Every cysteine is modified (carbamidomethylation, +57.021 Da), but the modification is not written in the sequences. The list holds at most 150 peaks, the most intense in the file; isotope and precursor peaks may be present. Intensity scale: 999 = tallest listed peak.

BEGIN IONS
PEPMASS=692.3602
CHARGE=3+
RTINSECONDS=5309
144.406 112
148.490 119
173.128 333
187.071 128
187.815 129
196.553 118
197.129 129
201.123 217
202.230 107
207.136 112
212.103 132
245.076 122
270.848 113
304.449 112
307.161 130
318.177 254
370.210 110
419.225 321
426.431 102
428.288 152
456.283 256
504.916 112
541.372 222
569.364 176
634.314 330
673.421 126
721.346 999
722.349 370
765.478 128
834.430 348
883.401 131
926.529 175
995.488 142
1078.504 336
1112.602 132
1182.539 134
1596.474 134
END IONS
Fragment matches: 318.18 [y3 +GNK] | 419.23 [y4 +T] | 634.31 [y6 +SQ] | 721.35 [y7 +S] | 834.43 [y8 +I] | 1078.50 [y10 +DE] | 456.28 [b4] | 569.36 [b5 +L] | 926.53 [b8 +QQT] | 1112.60 [b10 +AD] | 428.29 [a4] | 541.37 [a5] | 173.13 [internal IS-CO] | 187.07 [internal AD] | 201.12 [internal IS] | 245.08 [internal DE] | 370.21 [internal LQQ] | 722.35 [y7 M+1]
Leading candidate: KLDVLQQTADEISSQTGNK
Estimated probability: 0.99
Not ruled out: -
Error: +2.2 ppm
Share of listed intensity explained: 68%
Cleavages seen: 10 of 18
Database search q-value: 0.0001
Source protein: 2,4-dienoyl-CoA reductase [(3E)-enoyl-CoA-producing], mitochondrial (DECR1, A0A671UXB6)
Location: 85-103
Species: Sparus aurata
Measured neutral mass: 2074.059 Da
Order not shown by the fragments: K1-V4, Q6-T8, S14-Q15, G17-K19

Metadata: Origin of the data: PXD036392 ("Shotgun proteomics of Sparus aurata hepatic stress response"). The origin of the sample is Sparus aurata. Recorded for this sample: material: liver; trial: overcrowding; time: 54 days. The digest was prepared with trypsin. MS/MS acquired on Q Exactive.